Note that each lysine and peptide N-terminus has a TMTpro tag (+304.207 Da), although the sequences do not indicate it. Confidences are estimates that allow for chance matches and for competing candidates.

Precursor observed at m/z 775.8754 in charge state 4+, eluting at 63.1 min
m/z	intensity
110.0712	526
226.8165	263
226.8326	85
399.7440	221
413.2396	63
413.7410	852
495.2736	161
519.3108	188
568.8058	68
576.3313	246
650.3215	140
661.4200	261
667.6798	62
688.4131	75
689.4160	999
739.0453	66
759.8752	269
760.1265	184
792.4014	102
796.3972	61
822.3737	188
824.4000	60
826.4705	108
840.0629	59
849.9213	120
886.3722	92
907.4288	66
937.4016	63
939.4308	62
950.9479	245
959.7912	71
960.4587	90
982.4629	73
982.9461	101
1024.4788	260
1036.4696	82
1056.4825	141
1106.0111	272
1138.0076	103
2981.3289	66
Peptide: VDGLHYFSDN[Deamidated]KDVDGDQTYM[Oxidation]R (98%)
Molecular formula: C122[13C]14H204N30[15N]4O46S
Theoretical neutral mass: 3099.4741 Da
Backbone bonds with an ion: 11 of 20
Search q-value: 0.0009
Order taken from the database: V1-D2, D9-N10, K11-D12, V13-D14, G15-D16, Q17-R21
Marked peaks:
- y7, 886.3722
- y11^2+, 824.4000
- y13^2+ +DN[Deamidated], 939.4308
- y14^2+ +S, 982.9461
- y15^2+ +F, 1056.4825
- y16^2+ +Y, 1138.0076
- b2 +VD, 519.3108
- b3 +G, 576.3313
- b4 +L, 689.4160
- b5 +H, 826.4705
- b5^2+, 413.7410
- b6^2+ +Y, 495.2736
- b7^2+ +F, 568.8058
- b12^3+, 667.6798
- b14^3+ +VD, 739.0453
- b16^3+ +GD, 796.3972
- y5-64, 650.3215
- y7-64, 822.3737
- y8-64, 937.4016
- y9-64, 1036.4696
- y11-64^2+, 792.4014
- y13-64^2+, 907.4288
- y14-64^2+, 950.9479
- y15-64^2+, 1024.4788
- y16-64^2+, 1106.0111
- a4, 661.4200
- prec-64^4+, 759.8752
- imm. H, 110.0712
- prec-64^4+ isotope, 760.1265

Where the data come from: Cleavage enzyme: trypsin. Analysis was carried out on Orbitrap Fusion Lumos.